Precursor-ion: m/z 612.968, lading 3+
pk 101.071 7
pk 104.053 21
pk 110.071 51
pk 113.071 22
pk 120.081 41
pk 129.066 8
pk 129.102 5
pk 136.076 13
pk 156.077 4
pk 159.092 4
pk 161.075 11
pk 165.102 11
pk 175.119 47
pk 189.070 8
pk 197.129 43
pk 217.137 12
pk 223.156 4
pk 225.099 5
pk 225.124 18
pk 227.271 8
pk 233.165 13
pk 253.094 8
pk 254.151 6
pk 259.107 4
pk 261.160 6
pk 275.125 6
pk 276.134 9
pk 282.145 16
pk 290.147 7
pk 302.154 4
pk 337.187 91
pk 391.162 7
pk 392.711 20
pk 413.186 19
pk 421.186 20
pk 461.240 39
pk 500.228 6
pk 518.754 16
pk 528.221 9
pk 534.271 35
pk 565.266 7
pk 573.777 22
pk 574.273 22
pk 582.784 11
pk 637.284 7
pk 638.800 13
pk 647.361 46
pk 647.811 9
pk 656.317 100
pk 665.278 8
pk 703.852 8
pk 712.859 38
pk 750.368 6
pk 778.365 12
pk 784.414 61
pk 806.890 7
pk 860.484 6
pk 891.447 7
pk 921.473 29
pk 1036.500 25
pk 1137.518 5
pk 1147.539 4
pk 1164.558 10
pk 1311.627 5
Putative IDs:
* (-17.03)-QIGMIFQDHHLLMDR (99%)
Elemental formula: C81H125N23O22S2 | Theoretical neutral mass: 1835.8811 Da | Bond coverage: 13 of 14 | Measured neutral mass: 1835.882 Da | Order not fixed by the main ion series: Q1-I2
Peaks accounted for: 101.071 is immonium Q | 104.053 is immonium M | 110.071 is immonium H | 120.081 is immonium F | 161.075 is GM-CO internal | 175.119 is y(1) | 189.070 is GM internal | 197.129 is a(2) | 225.099 is DH-CO internal | 225.124 is b(2) | 233.165 is IF-CO internal | 253.094 is DH internal | 254.151 is a(3) | 261.160 is IF internal | 275.125 is HH internal | 276.134 is FQ internal | 282.145 is b(3) | 290.147 is y(2) | 302.154 is IGM internal | 391.162 is FQD internal | 392.711 is y(6)^2 | 413.186 is b(4) | 421.186 is y(3) | 461.240 is y(7)^2 | 518.754 is y(8)^2 | 528.221 is FQDH internal | 534.271 is y(4) | 573.777 is y(9)-H2O^2 | 574.273 is y(9)-NH3^2 | 582.784 is y(9)^2 | 647.361 is y(5) | 656.317 is y(10)^2 | 703.852 is y(11)-H2O^2 | 712.859 is y(11)^2 | 784.414 is y(6) | 806.890 is y(13)^2 | 921.473 is y(7) | 1036.500 is y(8) | 1147.539 is y(9)-NH3 | 1164.558 is y(9) | 1311.627 is y(10)

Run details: The peptides result from digestion with trypsin. Precursor fragmentation: HCD.